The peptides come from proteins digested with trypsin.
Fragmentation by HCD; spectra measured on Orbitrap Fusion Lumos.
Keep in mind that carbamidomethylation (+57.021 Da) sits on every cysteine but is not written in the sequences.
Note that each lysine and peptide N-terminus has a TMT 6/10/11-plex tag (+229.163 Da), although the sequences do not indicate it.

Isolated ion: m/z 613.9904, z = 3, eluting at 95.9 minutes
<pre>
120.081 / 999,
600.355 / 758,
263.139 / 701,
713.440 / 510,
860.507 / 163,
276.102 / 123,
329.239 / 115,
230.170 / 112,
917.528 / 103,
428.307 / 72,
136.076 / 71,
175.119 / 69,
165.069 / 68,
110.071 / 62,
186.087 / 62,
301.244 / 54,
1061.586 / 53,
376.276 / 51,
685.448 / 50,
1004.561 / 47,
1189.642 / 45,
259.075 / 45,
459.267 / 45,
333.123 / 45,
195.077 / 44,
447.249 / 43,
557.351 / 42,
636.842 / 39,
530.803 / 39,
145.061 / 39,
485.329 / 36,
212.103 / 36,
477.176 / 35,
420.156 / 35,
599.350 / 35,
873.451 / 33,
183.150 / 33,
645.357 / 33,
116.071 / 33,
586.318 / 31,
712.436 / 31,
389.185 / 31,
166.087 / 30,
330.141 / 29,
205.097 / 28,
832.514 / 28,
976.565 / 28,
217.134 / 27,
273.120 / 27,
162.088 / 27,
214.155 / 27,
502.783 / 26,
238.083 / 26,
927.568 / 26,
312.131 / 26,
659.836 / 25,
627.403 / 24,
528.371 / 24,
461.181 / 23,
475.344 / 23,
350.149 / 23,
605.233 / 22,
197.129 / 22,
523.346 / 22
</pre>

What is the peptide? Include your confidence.
VVGDLFGSGQM[Oxidation]QLPF
Match confidence: 0.99

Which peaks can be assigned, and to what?
120.081	Imm-F
600.355	b4
263.139	y2
713.440	b5
860.507	b6
276.102	internal QM[Oxidation]
329.239	b1
230.170	whole tag
917.528	b7
428.307	b2
186.087	internal GQ
301.244	a1
1061.586	b9
685.448	a5
1004.561	b8
1189.642	b10
333.123	internal GQM[Oxidation]
145.061	internal GS
485.329	b3
420.156	internal SGQM[Oxidation]
389.185	internal M[Oxidation]QL
166.087	y1
330.141	internal GSGQ
205.097	internal FG
832.514	a6
976.565	a8
273.120	internal SGQ
461.181	internal GQM[Oxidation]Q

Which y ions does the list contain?
y1 and y2.

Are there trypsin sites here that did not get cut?
It has none.